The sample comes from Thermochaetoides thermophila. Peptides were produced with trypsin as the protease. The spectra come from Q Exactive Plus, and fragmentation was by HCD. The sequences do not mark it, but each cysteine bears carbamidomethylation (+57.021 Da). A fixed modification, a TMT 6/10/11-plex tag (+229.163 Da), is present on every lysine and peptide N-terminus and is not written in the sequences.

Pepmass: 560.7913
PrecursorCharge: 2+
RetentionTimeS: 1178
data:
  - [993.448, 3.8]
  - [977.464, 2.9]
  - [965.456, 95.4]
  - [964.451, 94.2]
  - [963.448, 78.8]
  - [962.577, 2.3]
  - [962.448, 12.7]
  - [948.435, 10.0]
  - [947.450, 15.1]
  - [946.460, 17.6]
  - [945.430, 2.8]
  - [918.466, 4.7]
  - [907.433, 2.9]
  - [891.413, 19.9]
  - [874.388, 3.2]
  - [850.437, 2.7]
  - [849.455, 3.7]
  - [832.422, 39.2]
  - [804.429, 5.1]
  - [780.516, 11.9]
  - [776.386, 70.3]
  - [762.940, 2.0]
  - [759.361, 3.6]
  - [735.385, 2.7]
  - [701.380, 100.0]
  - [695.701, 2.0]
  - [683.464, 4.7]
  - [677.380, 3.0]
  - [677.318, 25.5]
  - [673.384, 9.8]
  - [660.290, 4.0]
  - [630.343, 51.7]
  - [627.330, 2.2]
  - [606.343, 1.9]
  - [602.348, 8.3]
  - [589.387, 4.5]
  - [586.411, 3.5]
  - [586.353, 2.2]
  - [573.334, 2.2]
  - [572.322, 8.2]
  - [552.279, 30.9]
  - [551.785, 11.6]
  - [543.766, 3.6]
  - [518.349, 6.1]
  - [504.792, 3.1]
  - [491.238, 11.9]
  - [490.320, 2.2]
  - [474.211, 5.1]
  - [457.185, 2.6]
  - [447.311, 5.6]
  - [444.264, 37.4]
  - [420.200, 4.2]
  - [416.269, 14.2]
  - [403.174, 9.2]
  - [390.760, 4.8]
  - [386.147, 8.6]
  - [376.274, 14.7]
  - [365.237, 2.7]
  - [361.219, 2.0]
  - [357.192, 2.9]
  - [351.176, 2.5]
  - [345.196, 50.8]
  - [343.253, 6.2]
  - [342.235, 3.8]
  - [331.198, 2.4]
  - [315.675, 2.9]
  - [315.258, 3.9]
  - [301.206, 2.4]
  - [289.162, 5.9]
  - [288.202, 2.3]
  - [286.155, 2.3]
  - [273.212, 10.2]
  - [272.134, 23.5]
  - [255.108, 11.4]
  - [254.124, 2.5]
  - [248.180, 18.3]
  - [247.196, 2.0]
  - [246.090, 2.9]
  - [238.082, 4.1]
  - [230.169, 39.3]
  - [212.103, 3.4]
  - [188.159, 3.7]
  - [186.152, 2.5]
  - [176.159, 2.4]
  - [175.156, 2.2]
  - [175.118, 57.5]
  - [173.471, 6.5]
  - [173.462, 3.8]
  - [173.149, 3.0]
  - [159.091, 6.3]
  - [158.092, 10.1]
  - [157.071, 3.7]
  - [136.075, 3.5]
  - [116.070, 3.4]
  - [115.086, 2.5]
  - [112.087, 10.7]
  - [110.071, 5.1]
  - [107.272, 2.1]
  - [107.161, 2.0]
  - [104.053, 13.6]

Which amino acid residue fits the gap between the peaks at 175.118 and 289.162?
The distance between the peaks is 114.044, which fits the residue mass of asparagine (N), 114.043.

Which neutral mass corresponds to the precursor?
Evaluating 2 × (m/z − 1.00728) gives 1119.568 Da.

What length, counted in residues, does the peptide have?
Residues: 7.

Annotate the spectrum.
- y1 +R, 175.118
- y2 +N, 289.162
- y3 +M, 420.200
- y4 +A, 491.238
- y5 +W, 677.318
- y6 +V, 776.386
- b1 +D, 345.196
- b2 +V, 444.264
- b3 +W, 630.343
- b4 +A, 701.380
- b5 +M, 832.422
- b6 +N, 946.460
- y1-NH3, 158.092
- y2-NH3, 272.134
- y3-NH3, 403.174
- y4-NH3, 474.211
- y5-NH3, 660.290
- y6-NH3, 759.361
- a2, 416.269
- a3, 602.348
- a4, 673.384
- a5, 804.429
- a6, 918.466
- prec-H2O^2+, 551.785
- prec-NH3^2+, 552.279
- internal MN, 246.090
- internal VW, 286.155
- internal VWA, 357.192
- imm(M), 104.053
- imm(R-NH3), 112.087
- imm(W), 159.091
- cleaved tag, 230.169

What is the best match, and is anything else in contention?
1. DVWAMNR - near certain, 99%

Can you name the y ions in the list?
y1, y2, y3, y4, y5 and y6.

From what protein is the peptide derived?
Hydrolase-like protein (CTHT_0049390, G0SB94, Chaetomium thermophilum), residues 689 to 695.